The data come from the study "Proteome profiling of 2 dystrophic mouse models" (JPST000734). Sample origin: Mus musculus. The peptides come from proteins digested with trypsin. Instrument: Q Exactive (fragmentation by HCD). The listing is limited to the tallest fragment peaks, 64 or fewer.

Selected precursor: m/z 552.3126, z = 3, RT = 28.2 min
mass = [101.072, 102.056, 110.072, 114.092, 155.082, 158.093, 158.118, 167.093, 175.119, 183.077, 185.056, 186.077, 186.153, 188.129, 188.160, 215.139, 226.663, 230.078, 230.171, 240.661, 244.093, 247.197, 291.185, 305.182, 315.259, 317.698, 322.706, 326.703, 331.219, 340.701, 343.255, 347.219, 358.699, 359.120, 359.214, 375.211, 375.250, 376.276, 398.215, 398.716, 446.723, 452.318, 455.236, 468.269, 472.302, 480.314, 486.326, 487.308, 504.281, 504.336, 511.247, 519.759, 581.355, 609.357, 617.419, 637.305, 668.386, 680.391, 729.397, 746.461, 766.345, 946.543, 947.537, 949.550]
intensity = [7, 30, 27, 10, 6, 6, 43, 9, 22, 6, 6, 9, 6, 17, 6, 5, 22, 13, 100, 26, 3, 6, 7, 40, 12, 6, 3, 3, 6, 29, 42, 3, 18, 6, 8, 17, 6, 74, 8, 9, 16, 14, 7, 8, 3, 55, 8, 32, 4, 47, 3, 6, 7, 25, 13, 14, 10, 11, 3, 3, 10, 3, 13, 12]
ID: (+229.16)-LHEAN(+0.98)NELQK(+229.16) (fairly confident); else (+229.16)-LHEANN(+0.98)ELQK(+229.16) (doubtful)
Mods: a TMT 6/10/11-plex tag on the N-terminus, deamidation on N5 and a TMT 6/10/11-plex tag on K10 | Elemental formula: C66[13C]8H121N17[15N]2O23 | Precursor error: +4.1 ppm | Explained intensity: 65% | Backbone bonds with an ion: 9 of 9 | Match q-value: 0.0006 | Measured neutral mass: 1653.916 Da | Order taken from the database: none
Peak assignments (top candidate): 376.276 y1, 504.336 y2, 617.419 y3, 746.461 y4, 343.255 b1, 480.314 b2, 240.661 b2(2+), 609.357 b3, 305.182 b3(2+), 680.391 b4, 340.701 b4(2+), 398.215 b5(2+), 455.236 b6(2+), 519.759 b7(2+), 486.326 y2-H2O, 487.308 y2-NH3, 446.723 b6-NH3(2+), 511.247 b7-NH3(2+), 315.259 a1, 452.318 a2, 230.078 int N(+0.98)N, 244.093 int NE, 359.120 int N(+0.98)NE, 101.072 immonium Q, 102.056 immonium E, 110.072 immonium H, 230.171 intact tag